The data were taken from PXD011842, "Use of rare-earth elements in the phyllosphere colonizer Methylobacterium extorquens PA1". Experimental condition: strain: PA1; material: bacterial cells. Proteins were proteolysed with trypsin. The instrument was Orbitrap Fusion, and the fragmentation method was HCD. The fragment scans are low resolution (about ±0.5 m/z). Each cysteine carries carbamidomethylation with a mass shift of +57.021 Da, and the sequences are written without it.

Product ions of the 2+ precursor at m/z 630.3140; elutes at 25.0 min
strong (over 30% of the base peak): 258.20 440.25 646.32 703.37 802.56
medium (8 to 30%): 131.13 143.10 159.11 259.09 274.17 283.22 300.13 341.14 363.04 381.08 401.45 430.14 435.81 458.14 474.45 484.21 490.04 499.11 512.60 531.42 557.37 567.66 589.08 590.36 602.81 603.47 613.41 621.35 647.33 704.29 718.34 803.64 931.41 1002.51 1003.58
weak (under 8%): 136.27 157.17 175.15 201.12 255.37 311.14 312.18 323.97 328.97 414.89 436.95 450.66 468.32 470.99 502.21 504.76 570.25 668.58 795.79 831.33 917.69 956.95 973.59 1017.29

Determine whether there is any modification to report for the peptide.
The answer is no.

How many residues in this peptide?
It contains 13 residues.

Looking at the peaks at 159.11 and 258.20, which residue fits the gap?
With a residue mass of 99.07, valine (V) matches the gap of 99.09.

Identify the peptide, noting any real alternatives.
SAVAEVGPGESTR [99%]

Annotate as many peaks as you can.
131.13 is a2 | 157.17 is y1-H2O | 159.11 is b2 | 175.15 is y1 | 258.20 is b3 | 311.14 is b4-H2O | 440.25 is b5-H2O | 458.14 is b5 | 557.37 is b6 | 621.35 is p-H2O++ | 646.32 is y6 | 647.33 is y6 iso1 | 703.37 is y7 | 704.29 is y7 iso1 | 802.56 is y8 | 803.64 is y8 iso1 | 931.41 is y9 | 1002.51 is y10

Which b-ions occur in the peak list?
b2, b3, b5 and b6.

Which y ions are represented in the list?
y1, y6, y7, y8, y9 and y10.

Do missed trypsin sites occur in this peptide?
None.

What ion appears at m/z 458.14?
m/z 458.14 corresponds to b5, i.e. the first 5 residues (SAVAE), charge 1+.